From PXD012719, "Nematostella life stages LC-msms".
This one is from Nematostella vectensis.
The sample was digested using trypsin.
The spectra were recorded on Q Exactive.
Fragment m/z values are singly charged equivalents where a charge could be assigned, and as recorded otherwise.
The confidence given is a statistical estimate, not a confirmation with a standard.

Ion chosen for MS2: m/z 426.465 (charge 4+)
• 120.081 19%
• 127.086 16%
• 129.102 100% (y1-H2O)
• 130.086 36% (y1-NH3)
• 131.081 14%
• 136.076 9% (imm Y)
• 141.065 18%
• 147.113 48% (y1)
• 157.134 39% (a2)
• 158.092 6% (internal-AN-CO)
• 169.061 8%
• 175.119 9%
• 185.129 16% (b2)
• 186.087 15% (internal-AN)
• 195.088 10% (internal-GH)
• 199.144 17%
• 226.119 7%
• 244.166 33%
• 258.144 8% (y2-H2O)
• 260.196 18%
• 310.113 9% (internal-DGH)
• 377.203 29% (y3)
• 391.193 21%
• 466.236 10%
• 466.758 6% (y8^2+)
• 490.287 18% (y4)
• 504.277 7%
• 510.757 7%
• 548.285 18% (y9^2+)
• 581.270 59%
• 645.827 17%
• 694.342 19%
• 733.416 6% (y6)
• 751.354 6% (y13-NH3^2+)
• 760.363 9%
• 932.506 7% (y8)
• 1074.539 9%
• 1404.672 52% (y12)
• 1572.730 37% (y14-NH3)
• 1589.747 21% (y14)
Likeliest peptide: LANDGHYAQDKITEK 99%
Modified residues: none
Chemical formula: C73H115N21O26
Calculated monoisotopic mass: 1701.8322 Da
Bond coverage: 9 of 14
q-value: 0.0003
Taxon: Nematostella vectensis
Neutral mass: 1701.831 Da
Order taken from the database: D4-H6, A8-Q9, D10-K11, T13-E14